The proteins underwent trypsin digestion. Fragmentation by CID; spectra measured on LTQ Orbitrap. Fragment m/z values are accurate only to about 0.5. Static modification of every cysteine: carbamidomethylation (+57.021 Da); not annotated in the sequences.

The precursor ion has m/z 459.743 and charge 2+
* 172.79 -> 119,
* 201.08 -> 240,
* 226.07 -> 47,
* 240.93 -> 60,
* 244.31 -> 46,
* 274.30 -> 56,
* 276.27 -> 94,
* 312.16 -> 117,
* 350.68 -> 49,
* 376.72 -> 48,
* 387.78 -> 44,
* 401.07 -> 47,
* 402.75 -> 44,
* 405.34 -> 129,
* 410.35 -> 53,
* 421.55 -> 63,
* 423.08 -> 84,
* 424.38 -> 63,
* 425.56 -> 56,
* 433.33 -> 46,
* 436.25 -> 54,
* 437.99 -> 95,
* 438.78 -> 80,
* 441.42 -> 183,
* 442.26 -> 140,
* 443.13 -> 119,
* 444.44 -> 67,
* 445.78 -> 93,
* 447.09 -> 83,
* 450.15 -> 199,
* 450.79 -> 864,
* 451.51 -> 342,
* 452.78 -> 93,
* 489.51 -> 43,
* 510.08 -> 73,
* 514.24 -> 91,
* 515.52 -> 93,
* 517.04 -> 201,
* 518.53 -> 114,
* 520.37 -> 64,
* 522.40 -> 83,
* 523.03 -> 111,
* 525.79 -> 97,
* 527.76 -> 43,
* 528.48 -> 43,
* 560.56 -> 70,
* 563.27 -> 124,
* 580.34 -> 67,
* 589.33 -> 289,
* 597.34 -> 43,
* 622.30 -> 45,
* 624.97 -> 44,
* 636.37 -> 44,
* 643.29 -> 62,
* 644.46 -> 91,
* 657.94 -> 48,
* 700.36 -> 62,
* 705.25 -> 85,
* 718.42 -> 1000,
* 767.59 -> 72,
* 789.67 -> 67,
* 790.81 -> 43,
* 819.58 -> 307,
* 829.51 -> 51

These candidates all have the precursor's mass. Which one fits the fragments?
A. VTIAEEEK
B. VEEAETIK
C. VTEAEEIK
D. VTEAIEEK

D = VTEAIEEK.

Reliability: 0.99
Annotation: b2 201.08, y2 276.27, b3-H2O 312.16, y3 405.34, parent-H2O²⁺ 450.79, b5 514.24, y4 518.53, y5 589.33, b6 643.29, y6-H2O 700.36, y6 718.42, y7 819.58